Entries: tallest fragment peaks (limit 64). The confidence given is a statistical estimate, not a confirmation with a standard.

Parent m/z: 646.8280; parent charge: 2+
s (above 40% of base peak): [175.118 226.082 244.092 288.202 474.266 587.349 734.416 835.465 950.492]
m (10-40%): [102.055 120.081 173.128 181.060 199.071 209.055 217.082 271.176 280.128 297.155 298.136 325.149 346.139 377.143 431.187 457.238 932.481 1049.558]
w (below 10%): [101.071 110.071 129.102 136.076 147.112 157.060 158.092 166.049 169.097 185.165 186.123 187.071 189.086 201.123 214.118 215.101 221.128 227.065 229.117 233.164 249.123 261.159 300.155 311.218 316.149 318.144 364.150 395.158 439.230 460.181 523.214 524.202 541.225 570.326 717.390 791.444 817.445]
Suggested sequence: ENVDTFIGELR, 99%
Modifications: none; Chemical formula: C56H89N15O20; Precursor mass error: +0.5 ppm; Taxon: Schistosoma mansoni; Stretches of unproven order: E1-N2, G8-E9
Peak identities:
m/z 102.055: a1
m/z 120.081: imm F
m/z 158.092: y1-NH3
m/z 175.118: y1
m/z 186.123: internal NV-CO
m/z 187.071: internal GE
m/z 189.086: internal DT-CO
m/z 199.071: internal DT-H2O
m/z 214.118: internal NV
m/z 215.101: internal VD
m/z 217.082: internal DT
m/z 221.128: internal TF-CO
m/z 226.082: b2-H2O
m/z 227.065: b2-NH3
m/z 233.164: internal FI-CO
m/z 244.092: b2
m/z 249.123: internal TF
m/z 261.159: internal FI
m/z 271.176: y2-NH3
m/z 288.202: y2
m/z 300.155: internal IGE
m/z 316.149: internal VDT
m/z 325.149: b3-H2O
m/z 346.139: internal DTF-H2O
m/z 364.150: internal DTF
m/z 457.238: y4-NH3
m/z 474.266: y4
m/z 541.225: b5-H2O
m/z 570.326: y5-NH3
m/z 587.349: y5
m/z 717.390: y6-NH3
m/z 734.416: y6
m/z 835.465: y7
m/z 932.481: y8-H2O
m/z 950.492: y8
m/z 1049.558: y9

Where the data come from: The specimen is from Schistosoma mansoni. Conditions of this sample: material: male head; time: adult, 45 days after mouse infection; sex: male. Peptides were generated by digestion with trypsin.